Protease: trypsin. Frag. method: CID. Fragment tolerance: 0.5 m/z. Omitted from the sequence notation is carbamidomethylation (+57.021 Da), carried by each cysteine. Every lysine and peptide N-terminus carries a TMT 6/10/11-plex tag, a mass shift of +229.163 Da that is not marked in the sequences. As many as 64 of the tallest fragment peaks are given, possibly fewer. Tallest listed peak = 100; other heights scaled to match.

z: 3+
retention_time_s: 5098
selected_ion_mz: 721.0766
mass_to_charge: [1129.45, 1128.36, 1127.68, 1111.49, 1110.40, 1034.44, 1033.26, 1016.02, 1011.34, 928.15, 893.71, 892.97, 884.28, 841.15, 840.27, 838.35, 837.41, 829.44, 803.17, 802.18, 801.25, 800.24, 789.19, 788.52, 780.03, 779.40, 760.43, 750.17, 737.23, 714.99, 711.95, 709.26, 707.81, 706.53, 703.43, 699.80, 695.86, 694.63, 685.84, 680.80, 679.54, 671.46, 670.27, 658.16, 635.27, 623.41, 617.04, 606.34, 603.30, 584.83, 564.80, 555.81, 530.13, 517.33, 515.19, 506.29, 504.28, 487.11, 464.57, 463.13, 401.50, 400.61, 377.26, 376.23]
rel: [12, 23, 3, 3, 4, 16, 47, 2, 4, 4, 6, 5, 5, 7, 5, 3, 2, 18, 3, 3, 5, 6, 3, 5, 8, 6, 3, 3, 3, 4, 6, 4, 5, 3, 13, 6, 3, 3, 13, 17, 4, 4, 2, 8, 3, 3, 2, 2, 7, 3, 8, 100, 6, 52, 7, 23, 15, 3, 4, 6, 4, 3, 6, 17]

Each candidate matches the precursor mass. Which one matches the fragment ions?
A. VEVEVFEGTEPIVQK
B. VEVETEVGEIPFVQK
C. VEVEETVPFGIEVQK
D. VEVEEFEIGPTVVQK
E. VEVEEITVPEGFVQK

Result: E, VEVEEITVPEGFVQK. Series b and y, matched ions: 4 for A, 7 for B, 6 for C, 4 for D and 10 for E.

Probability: 0.99
Interpreted peaks: 376.23: y1+, 377.26: y1+ isotope, 504.28: y2+, 506.29: b7-H2O++, 515.19: b7++, 517.33: y7++, 555.81: b8-H2O++, 603.30: y3+, 780.03: b12++, 829.44: b13++